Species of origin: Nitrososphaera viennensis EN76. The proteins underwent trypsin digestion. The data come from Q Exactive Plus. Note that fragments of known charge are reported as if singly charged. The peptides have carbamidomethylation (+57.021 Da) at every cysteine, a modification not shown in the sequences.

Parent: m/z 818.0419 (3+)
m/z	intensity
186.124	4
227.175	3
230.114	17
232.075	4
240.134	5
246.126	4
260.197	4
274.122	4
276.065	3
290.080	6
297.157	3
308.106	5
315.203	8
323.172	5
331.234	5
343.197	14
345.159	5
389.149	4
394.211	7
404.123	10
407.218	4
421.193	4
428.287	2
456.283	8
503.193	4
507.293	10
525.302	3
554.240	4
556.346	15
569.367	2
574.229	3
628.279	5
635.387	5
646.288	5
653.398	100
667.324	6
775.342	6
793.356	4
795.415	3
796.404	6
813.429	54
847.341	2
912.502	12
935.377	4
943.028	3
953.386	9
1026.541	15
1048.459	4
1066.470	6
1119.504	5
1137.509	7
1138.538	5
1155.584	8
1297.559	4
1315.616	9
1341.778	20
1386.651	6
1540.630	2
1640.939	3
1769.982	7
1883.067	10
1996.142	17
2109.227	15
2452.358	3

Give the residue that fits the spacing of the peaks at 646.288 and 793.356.
The step is 147.068; phenylalanine (F) has residue mass 147.068 and matches it.

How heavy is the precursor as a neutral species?
2451.104 Da, where the mass equals 3 times (m/z − 1.00728).

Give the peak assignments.
  260.197 y2
  331.234 y3
  556.346 y5
  653.398 y6
  813.429 y7
  407.218 y7++
  912.502 y8
  1026.541 y9
  1155.584 y10
  1315.616 y11
  1386.651 y12
  646.288 b5
  793.356 b6
  953.386 b7
  1066.470 b8
  1137.509 b9
  1540.630 b12
  796.404 y7-NH3
  240.134 b2-H2O
  628.279 b5-H2O
  775.342 b6-H2O
  935.377 b7-H2O
  1048.459 b8-H2O
  1119.504 b9-H2O
  232.075 internal AC
  246.126 internal CI-CO
  274.122 internal CI
  276.065 internal DC
  290.080 internal CE
  297.157 internal PQA
  308.106 internal FC
  323.172 internal PPQ
  345.159 internal CLA
  389.149 internal DCI
  394.211 internal PPQA
  404.123 internal CEN
  421.193 internal CIF
  503.193 internal CENV
  507.293 internal PPQAI

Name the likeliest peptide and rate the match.
1. EKDCIFCLACENVCPPQAIK (0.99)